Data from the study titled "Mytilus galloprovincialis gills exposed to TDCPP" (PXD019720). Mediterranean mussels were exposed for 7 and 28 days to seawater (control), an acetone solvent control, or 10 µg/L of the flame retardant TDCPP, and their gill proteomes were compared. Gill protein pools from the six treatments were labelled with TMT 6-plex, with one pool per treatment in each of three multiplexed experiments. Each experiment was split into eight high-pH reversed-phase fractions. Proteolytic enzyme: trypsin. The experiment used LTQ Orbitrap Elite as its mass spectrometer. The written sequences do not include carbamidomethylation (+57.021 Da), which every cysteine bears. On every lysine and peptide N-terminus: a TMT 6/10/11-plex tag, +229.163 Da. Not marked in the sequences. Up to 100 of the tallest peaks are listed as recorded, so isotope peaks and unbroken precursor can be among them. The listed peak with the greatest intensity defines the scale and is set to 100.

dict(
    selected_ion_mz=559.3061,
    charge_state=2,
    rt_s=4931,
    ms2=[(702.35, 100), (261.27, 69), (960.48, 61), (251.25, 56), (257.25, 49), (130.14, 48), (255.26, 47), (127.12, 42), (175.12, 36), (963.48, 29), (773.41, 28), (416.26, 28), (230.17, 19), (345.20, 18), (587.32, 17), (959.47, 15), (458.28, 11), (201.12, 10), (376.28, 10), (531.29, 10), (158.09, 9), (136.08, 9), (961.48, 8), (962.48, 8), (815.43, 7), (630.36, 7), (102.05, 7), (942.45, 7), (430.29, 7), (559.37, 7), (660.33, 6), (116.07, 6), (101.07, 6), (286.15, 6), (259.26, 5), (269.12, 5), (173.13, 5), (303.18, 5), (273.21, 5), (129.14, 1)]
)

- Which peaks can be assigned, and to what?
  b(4)	702.35
reporter ion	130.14
reporter ion	127.12
y(1)	175.12
y(6)	773.41
y(3)	416.26
tag ion	230.17
b(1)	345.20
b(3)	587.32
b(2)	458.28
y(4)	531.29
y(1)-17	158.09
b(5)	815.43
E immonium	102.05
a(2)	430.29
y(5)	660.33
Q immonium	101.07
y(2)-17	286.15
y(2)	303.18
reporter ion	129.14

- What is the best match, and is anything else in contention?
  - DIEDLQR	99%

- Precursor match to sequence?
  Calc. m/z 559.3062, error -0.1 ppm.

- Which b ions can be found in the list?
  b1, b2, b3, b4 and b5.

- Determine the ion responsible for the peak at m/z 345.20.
  That peak, m/z 345.20, is b(1): the first residue (D), charge 1+.